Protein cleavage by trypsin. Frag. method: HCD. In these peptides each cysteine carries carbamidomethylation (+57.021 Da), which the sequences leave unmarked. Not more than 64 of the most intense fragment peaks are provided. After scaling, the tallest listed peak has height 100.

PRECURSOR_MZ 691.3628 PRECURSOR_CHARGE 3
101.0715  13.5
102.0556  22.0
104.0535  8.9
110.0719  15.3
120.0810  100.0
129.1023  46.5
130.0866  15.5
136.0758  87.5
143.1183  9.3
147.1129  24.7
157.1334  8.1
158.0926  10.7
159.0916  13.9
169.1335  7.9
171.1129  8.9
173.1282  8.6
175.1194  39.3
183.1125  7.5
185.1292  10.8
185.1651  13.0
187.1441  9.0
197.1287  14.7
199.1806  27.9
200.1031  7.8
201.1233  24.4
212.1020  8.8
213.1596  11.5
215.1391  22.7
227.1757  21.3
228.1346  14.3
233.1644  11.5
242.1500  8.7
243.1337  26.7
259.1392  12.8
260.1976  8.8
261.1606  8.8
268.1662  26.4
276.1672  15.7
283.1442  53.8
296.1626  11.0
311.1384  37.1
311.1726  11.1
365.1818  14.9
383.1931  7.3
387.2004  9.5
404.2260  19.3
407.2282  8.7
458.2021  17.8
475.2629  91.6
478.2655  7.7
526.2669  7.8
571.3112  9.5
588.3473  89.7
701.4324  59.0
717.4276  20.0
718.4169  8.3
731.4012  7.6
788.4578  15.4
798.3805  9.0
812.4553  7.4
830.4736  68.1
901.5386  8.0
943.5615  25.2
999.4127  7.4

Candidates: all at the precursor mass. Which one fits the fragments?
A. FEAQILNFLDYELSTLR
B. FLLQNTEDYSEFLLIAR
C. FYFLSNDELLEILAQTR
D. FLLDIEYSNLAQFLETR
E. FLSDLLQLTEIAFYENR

C, i.e. FYFLSNDELLEILAQTR. b and y ions with a match: 2 for A, 2 for B, 9 for C, 4 for D and 2 for E.

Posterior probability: 99%
Matched peaks: immonium Q at 101.0715 | immonium E at 102.0556 | immonium F at 120.0810 | immonium Y at 136.0758 | int(LA-CO) at 157.1334 | y1-NH3 at 158.0926 | int(LS-CO) at 173.1282 | y1 at 175.1194 | int(LS-H2O) at 183.1125 | int(LA) at 185.1292 | int(LL-CO) at 199.1806 | int(AQ) at 200.1031 | int(LS) at 201.1233 | int(EL-CO) at 215.1391 | int(LL) at 227.1757 | int(FL-CO) at 233.1644 | int(EL) at 243.1337 | y2-NH3 at 259.1392 | int(FL) at 261.1606 | y2 at 276.1672 | a2 at 283.1442 | b2 at 311.1384 | y3-NH3 at 387.2004 | y3 at 404.2260 | y7-NH3²⁺ at 407.2282 | y4 at 475.2629 | y5 at 588.3473 | y6 at 701.4324 | y7 at 830.4736 | y8 at 943.5615 | b8-NH3 at 999.4127